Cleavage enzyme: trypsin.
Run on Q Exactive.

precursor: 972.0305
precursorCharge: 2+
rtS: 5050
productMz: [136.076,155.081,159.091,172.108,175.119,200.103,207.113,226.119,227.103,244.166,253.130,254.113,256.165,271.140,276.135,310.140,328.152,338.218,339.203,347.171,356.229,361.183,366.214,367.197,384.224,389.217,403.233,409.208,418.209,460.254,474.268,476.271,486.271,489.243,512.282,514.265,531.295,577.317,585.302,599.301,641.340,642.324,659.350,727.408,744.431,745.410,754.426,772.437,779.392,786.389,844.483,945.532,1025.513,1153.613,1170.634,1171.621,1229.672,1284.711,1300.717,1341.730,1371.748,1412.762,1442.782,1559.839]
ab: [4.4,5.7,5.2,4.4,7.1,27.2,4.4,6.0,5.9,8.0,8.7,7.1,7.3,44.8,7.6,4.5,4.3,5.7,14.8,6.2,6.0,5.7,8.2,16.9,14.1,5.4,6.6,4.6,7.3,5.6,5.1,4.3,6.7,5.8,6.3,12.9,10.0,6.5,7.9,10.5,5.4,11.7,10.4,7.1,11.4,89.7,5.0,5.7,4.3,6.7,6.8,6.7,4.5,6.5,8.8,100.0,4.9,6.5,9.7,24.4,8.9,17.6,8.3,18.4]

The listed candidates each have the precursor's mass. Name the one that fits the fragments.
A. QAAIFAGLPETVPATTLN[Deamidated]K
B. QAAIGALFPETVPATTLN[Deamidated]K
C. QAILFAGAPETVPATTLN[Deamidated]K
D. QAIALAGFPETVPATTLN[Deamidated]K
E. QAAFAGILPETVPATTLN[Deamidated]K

Selected: A, QAAIFAGLPETVPATTLN[Deamidated]K.

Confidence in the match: 0.95
Fragment ions: a2+ at 172.108; b2+ at 200.103; int. PE at 227.103; b3-H2O+ at 253.130; b3-NH3+ at 254.113; int. AAI at 256.165; b3+ at 271.140; int. FAG at 276.135; int. PET-H2O at 310.140; int. PET at 328.152; int. AGLP at 339.203; a4+ at 356.229; b4-H2O+ at 366.214; b4-NH3+ at 367.197; b4+ at 384.224; int. IFAG at 389.217; int. AAIF at 403.233; y4+ at 476.271; b5-NH3+ at 514.265; b5+ at 531.295; y5+ at 577.317; b6-NH3+ at 585.302; int. PATTLN[Deamidated] at 599.301; b7-H2O+ at 641.340; b7-NH3+ at 642.324; b7+ at 659.350; y7-H2O+ at 727.408; y7+ at 745.410; b8-H2O+ at 754.426; b8+ at 772.437; y8+ at 844.483; y9+ at 945.532; y11-H2O+ at 1153.613; y11+ at 1171.621; y12+ at 1284.711; y13+ at 1341.730; y14+ at 1412.762; y15+ at 1559.839